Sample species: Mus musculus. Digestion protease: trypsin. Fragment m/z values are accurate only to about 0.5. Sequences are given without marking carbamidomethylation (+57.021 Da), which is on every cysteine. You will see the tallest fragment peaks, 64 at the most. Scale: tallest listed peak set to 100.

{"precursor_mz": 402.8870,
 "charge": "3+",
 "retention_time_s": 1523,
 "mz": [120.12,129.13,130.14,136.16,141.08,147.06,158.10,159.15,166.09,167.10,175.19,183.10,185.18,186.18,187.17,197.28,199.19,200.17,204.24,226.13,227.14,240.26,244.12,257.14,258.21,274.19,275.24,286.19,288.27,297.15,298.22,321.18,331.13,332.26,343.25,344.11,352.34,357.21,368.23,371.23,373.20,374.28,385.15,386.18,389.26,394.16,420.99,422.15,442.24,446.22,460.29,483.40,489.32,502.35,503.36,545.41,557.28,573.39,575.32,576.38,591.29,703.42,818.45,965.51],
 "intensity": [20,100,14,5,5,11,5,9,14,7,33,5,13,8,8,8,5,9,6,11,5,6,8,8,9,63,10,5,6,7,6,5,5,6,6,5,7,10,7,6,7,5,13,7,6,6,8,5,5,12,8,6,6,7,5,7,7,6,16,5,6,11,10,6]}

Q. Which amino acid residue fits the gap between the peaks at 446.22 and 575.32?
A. The spacing comes out at 129.10. That corresponds to glutamate (E), residue mass 129.04.

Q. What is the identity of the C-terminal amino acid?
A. Arginine [R].

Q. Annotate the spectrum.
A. y1 = 175.19, y2 = 274.19, y4 = 446.22, y5 = 575.32, y5²⁺ = 288.27, y6 = 703.42, y6²⁺ = 352.34, y8 = 965.51, y8²⁺ = 483.40, y1-NH3 = 158.10, y5-H2O = 557.28, y7 or b7 = 818.45, imm. F = 120.12, y5 M+1 = 576.38

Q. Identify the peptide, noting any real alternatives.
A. LKFDKEGDVR
Confidence: very high, 99%
Other contenders: -

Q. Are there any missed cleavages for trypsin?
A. Missed after K2 and K5; count 2.

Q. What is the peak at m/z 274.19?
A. m/z 274.19 is assigned as y2, that is, the last 2 residues (VR), charge 1+.